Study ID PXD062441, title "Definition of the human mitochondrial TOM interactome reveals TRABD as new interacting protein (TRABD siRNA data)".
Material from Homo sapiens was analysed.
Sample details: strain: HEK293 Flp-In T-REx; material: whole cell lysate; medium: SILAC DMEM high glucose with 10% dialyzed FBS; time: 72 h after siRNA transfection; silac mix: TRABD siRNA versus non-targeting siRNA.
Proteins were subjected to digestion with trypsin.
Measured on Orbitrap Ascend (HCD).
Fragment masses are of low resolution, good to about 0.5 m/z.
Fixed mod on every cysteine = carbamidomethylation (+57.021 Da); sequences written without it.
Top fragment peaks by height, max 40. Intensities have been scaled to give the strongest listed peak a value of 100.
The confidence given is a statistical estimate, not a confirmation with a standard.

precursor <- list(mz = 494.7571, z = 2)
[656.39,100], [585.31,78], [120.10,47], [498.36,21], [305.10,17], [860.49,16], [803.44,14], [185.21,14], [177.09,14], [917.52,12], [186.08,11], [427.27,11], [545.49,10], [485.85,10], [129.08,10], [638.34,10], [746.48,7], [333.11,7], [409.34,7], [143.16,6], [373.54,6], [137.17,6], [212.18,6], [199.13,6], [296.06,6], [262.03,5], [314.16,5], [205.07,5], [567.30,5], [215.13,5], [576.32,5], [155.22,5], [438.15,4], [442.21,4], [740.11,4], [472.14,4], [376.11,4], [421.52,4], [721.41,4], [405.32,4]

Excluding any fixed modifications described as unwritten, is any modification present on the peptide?
Yes, the peptide is modified: a heavy SILAC label on R10.

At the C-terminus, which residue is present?
R, arginine.

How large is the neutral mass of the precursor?
987.500 Da = 2 × (m/z − 1.00728).

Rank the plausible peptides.
AGGFASALER(+10.01) (confidence 0.99)

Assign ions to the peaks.
656.39: y6 | 585.31: y5 | 120.10: imm F | 498.36: y4 | 305.10: a4 | 860.49: y8 | 803.44: y7 | 185.21: y1 | 917.52: y9 | 186.08: b3 | 427.27: y3 | 485.85: precursor-H2O++ | 129.08: b2 | 638.34: y6-H2O | 333.11: b4 | 409.34: y3-H2O | 314.16: y2 | 567.30: y5-H2O

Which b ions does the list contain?
b2, b3 and b4.

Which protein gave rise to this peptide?
Small ribosomal subunit protein bS1m (MRPS28, Q9Y2Q9), residues 49 to 58.